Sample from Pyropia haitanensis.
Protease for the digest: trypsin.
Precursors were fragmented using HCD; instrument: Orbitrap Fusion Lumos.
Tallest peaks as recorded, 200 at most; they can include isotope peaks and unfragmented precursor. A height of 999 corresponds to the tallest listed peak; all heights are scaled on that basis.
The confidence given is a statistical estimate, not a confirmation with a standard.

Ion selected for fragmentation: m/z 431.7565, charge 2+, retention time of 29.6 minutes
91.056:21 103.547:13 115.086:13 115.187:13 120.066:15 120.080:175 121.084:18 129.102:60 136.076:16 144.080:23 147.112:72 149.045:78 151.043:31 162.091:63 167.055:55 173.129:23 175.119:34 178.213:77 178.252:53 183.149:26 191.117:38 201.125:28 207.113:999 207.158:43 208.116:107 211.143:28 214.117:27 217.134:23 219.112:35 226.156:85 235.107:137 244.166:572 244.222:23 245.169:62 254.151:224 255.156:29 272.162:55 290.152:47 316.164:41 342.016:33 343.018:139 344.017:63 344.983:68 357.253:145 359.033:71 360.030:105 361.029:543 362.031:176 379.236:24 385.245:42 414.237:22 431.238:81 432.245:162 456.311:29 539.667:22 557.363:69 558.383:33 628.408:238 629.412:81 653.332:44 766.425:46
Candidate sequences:
* SFATVLPK: 0.99
PTMs: none
Formula: C41H67N9O11
Calculated monoisotopic mass: 861.4960 Da
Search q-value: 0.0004
Source protein: Uncharacterized protein (I4F81_000088, A0ACC3BI90)
Location: 174-181
Measured neutral mass: 861.498 Da
Order taken from the database: S1-F2
Assignments:
207.113  a2
244.166  y2
628.408  y6
254.151  internal-ATV-H2O
120.080  Imm-F
357.253  y3
235.107  b2
208.116  a2 M+1
226.156  y2-H2O
629.412  y6 M+1
147.112  y1
557.363  y5
245.169  y2 M+1
129.102  y1-H2O
272.162  internal-ATV
385.245  internal-ATVL
191.117  internal-FA-CO
219.112  internal-FA
456.311  y4
255.156  internal-ATV-H2O M+1
211.143  internal-LP
201.125  internal-TV
183.149  internal-LP-CO
379.236  y7-H2O²⁺
173.129  internal-TV-CO
121.084  Imm-F M+1